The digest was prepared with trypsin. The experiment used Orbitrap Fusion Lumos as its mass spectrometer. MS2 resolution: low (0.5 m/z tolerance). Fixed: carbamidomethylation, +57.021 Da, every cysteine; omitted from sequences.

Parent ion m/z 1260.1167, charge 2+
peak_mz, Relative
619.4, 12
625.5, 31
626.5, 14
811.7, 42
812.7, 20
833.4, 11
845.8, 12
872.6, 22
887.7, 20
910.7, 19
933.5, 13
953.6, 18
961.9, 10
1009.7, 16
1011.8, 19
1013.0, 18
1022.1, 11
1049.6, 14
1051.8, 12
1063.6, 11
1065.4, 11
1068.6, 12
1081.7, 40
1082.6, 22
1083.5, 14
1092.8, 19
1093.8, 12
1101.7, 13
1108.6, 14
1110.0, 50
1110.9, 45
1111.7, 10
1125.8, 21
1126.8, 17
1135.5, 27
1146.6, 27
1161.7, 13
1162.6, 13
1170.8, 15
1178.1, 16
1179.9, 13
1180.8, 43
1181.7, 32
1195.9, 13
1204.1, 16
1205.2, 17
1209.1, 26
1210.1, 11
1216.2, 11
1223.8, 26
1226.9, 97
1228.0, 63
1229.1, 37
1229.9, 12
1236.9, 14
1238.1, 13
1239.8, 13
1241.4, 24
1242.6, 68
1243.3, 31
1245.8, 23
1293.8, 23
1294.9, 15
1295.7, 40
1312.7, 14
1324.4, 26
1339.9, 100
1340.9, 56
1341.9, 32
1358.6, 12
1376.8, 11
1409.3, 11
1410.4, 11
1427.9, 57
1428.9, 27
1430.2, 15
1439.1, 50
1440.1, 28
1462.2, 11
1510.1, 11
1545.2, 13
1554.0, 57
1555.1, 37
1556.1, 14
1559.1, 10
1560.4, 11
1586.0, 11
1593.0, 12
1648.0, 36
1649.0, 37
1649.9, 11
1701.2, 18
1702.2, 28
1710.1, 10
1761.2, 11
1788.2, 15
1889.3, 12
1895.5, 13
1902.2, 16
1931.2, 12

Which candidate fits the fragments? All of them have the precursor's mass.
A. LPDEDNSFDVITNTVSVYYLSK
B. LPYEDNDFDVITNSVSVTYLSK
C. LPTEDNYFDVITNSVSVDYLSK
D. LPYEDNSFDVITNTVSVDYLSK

Selected: D, LPYEDNSFDVITNTVSVDYLSK. Matched b and y ion counts: 1 for A, 3 for B, 5 for C and 15 for D.

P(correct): 0.99
Explained peaks: {"625.5": "y_5", "626.5": "y_5 M+1", "811.7": "y_7", "812.7": "y_7 M+1", "910.7": "y_8", "1011.8": "y_9", "1063.6": "b_9-H2O", "1081.7": "b_9", "1082.6": "b_9 M+1", "1125.8": "y_10", "1126.8": "y_10 M+1", "1180.8": "b_10", "1181.7": "b_10 M+1", "1226.9": "y_11", "1228.0": "y_11 M+1", "1293.8": "b_11", "1294.9": "b_11 M+1", "1339.9": "y_12", "1340.9": "y_12 M+1", "1439.1": "y_13", "1440.1": "y_13 M+1", "1554.0": "y_14", "1555.1": "y_14 M+1", "1593.0": "b_14-NH3", "1701.2": "y_15", "1788.2": "y_16", "1902.2": "y_17"}